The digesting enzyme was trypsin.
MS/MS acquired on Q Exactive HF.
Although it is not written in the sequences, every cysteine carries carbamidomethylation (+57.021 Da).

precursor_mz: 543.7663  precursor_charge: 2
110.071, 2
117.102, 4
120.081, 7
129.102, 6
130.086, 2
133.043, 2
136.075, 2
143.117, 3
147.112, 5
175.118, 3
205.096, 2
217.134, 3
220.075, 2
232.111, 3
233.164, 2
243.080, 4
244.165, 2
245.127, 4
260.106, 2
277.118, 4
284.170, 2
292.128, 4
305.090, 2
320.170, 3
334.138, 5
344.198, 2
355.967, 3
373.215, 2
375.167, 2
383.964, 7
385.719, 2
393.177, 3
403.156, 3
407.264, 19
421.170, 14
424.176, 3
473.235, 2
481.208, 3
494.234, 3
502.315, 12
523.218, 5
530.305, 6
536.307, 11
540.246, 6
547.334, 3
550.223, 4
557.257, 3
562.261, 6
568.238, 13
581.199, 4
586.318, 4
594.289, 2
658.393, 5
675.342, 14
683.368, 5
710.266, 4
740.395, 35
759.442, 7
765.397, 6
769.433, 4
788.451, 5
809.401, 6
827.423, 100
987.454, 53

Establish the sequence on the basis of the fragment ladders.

At charge 2+, a precursor m/z of 543.7663 gives a neutral mass of 1085.518 Da.

The y-ion series, read from the C-terminus, with a start of 19.018 (water plus a proton):
y1 147.112: +128.094 = K
y3 407.264: +260.152 = a gap, perhaps F + L/I
y4 536.307: +129.043 = E
y5 683.368: +147.061 = F
y6 740.395: +57.027 = G
y7 827.423: +87.028 = S
y8 987.454: +160.031 = C(+57.02)
Step from the final y ion to the whole peptide (MH+): 99.07 = V

Putting the steps together: VCSGFE<260.152>K. This is not a full sequence.

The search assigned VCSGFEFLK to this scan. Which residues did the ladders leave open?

FL weighs 260.152, for the gap of 260.152.
Calculated mass 1085.522 Da; observed 1085.518 Da.

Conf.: 99%
Marked peaks:
120.081 imm. F
129.102 y_1-H2O+
130.086 y_1-NH3+
133.043 imm. C(cam)
147.112 y_1+
205.096 int GF
232.111 a_2+
260.106 b_2+
277.118 int FE
292.128 int SGF
305.090 int CSG
334.138 int GFE
407.264 y_3+
421.170 int SGFE
481.208 int GFEF
494.234 y_8++
536.307 y_4+
683.368 y_5+
740.395 y_6+
827.423 y_7+
987.454 y_8+